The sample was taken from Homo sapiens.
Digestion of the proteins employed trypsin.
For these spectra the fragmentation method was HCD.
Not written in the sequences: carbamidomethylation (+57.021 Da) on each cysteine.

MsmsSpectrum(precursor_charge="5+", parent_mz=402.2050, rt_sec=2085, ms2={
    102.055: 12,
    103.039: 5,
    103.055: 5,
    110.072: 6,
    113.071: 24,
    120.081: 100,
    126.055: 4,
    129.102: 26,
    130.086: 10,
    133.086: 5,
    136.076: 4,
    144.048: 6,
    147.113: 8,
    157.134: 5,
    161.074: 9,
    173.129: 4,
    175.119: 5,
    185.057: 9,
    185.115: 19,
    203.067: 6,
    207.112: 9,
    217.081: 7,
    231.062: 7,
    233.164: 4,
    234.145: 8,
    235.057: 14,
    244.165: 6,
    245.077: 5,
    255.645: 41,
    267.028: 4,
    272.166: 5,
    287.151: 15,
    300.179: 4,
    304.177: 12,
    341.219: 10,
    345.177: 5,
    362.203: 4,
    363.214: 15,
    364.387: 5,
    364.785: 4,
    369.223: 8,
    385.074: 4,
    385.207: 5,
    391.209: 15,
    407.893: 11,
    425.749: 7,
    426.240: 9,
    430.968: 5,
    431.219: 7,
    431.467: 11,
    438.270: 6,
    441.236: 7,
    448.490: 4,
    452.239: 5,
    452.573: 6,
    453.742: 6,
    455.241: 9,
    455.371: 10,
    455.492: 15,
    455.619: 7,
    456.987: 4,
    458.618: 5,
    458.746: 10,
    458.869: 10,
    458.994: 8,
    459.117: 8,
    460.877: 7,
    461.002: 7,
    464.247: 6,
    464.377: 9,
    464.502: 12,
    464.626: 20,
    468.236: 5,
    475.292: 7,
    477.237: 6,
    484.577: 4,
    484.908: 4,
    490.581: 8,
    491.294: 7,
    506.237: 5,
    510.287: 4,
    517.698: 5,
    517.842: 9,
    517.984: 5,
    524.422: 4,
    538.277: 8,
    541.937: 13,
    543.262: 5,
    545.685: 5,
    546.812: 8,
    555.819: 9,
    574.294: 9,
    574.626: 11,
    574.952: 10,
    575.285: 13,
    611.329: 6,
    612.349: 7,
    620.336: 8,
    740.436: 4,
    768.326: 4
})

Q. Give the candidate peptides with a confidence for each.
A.
1. FRSFDDEEIQKHLQSK (prob. 0.99)

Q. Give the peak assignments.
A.
147.113	y(1)
234.145	y(2)
362.203	y(3)
475.292	y(4)
612.349	y(5)
740.436	y(6)
491.294	y(8)^2
555.819	y(9)^2
620.336	y(10)^2
452.239	y(11)^3
490.581	y(12)^3
304.177	b(2)
391.209	b(3)
538.277	b(4)
768.326	b(6)
129.102	y(1)-H2O
130.086	y(1)-NH3
345.177	y(3)-NH3
425.749	y(7)-H2O^2
426.240	y(7)-NH3^2
546.812	y(9)-H2O^2
611.329	y(10)-H2O^2
287.151	b(2)-NH3
363.214	a(3)
506.237	internal-RSFD
102.055	Imm-E
110.072	Imm-H
120.081	Imm-F
452.573	y(11)^3 M+1

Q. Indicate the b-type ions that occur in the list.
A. b2, b3, b4 and b6.